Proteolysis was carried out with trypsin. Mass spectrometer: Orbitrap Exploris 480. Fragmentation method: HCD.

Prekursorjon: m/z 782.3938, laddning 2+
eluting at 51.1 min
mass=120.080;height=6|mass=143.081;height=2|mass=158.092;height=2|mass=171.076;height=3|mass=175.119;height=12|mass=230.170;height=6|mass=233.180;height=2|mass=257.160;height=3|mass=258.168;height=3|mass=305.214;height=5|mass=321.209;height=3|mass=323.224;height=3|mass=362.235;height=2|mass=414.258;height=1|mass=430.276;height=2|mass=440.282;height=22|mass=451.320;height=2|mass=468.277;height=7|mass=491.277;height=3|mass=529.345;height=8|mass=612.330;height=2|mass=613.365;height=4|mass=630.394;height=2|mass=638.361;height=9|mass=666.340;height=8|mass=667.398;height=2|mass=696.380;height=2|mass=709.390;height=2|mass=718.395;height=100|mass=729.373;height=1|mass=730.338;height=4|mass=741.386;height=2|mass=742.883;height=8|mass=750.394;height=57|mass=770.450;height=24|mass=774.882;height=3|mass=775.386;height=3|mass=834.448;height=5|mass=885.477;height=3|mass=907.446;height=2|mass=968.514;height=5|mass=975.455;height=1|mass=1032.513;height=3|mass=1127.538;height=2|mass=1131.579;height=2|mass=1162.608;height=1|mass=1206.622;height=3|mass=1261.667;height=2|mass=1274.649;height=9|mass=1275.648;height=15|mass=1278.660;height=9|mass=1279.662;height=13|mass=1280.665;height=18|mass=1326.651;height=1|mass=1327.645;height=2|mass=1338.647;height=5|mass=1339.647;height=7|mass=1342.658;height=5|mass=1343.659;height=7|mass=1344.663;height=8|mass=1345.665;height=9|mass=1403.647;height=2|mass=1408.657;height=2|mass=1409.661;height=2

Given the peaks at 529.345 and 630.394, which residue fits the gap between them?
The separation is 101.049, consistent with threonine (T) at residue mass 101.048.

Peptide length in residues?
A total of 11 residues.

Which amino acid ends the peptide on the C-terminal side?
Arginine (R).

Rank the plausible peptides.
[TMTpro]-YM[Oxidation]DGM[Oxidation]TVGVVR
Posterior probability: 99%

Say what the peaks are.
750.394 (precursor-64^2) | 770.450 (y8-64) | 440.282 (a1) | 175.119 (y1) | 666.340 (b3-64) | 529.345 (y5) | 468.277 (b1) | 834.448 (y8) | 305.214 (cleaved tag) | 613.365 (y6-17) | 730.338 (b3) | 885.477 (y9-64) | 257.160 (y2-17) | 1032.513 (y10-64) | 630.394 (y6) | 430.276 (y4) | 158.092 (y1-17) | 1127.538 (b8-64)

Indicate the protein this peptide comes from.
Fibulin-1 (FBLN1, P23142), residues 651 to 661.

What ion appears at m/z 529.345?
m/z 529.345 is due to y5, that is, the last 5 residues (VGVVR), charge 1+.

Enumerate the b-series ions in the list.
b1 and b3.

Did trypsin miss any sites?
None present.